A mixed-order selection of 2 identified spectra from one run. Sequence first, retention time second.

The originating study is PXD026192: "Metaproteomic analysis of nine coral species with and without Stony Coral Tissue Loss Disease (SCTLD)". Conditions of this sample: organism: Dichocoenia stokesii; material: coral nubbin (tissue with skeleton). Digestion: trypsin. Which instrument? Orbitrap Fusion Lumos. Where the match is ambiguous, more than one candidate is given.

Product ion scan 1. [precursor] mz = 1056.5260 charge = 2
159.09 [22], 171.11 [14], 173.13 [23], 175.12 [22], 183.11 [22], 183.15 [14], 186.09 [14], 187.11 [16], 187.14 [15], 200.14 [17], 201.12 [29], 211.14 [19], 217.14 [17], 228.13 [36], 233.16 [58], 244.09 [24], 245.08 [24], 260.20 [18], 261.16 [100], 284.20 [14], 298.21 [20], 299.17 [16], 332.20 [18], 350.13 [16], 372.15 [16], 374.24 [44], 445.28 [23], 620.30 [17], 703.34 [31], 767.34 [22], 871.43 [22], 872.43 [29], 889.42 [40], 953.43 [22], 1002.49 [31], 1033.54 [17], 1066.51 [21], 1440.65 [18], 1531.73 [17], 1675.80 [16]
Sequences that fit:
1) FLLAVQDQMLWM(ox)NDMLK | 0.90
2) FLLAVQDQMLWMNDM(ox)LK | 0.05
Localization is not certain.
Identified fragments, taking the likeliest candidate:
159.09 [22] [immonium W], 171.11 [14] [?], 173.13 [23] [?], 175.12 [22] [?], 183.11 [22] [?], 183.15 [14] [?], 186.09 [14] [?], 187.11 [16] [?], 187.14 [15] [?], 200.14 [17] [?], 201.12 [29] [?], 211.14 [19] [?], 217.14 [17] [?], 228.13 [36] [?], 233.16 [58] [a2], 244.09 [24] [?], 245.08 [24] [?], 260.20 [18] [y2], 261.16 [100] [b2], 284.20 [14] [?], 298.21 [20] [int LLA], 299.17 [16] [int AVQ], 332.20 [18] [?], 350.13 [16] [?], 372.15 [16] [int QDQ], 374.24 [44] [b3], 445.28 [23] [b4], 620.30 [17] [?], 703.34 [31] [y6-CH4SO], 767.34 [22] [y6], 871.43 [22] [?], 872.43 [29] [?], 889.42 [40] [y7-CH4SO], 953.43 [22] [y7], 1002.49 [31] [?], 1033.54 [17] [?], 1066.51 [21] [y8], 1440.65 [18] [y11], 1531.73 [17] [?], 1675.80 [16] [?]
RT: 67.2 min

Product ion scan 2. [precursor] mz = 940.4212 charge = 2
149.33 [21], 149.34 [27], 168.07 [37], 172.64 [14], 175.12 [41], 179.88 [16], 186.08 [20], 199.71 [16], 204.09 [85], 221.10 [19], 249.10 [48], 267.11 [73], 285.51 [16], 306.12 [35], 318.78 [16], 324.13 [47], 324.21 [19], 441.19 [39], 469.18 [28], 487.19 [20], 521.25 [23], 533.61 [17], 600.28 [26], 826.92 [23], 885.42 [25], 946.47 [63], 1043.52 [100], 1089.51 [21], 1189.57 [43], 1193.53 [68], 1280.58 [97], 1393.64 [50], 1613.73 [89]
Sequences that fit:
1) Q(deam)HGYLSSC(cam)PTNLGTGMR | 0.99
Identified fragments:
149.33 [21] [?], 149.34 [27] [?], 168.07 [37] [?], 172.64 [14] [?], 175.12 [41] [y1], 179.88 [16] [?], 186.08 [20] [?], 199.71 [16] [?], 204.09 [85] [?], 221.10 [19] [?], 249.10 [48] [b2-H2O], 267.11 [73] [b2], 285.51 [16] [?], 306.12 [35] [b3-H2O], 318.78 [16] [?], 324.13 [47] [b3], 324.21 [19] [?], 441.19 [39] [?], 469.18 [28] [b4-H2O], 487.19 [20] [b4], 521.25 [23] [y5], 533.61 [17] [?], 600.28 [26] [b5], 826.92 [23] [?], 885.42 [25] [?], 946.47 [63] [y9], 1043.52 [100] [?], 1089.51 [21] [?], 1189.57 [43] [?], 1193.53 [68] [y11], 1280.58 [97] [y12], 1393.64 [50] [y13], 1613.73 [89] [y15]
RT: 35.2 min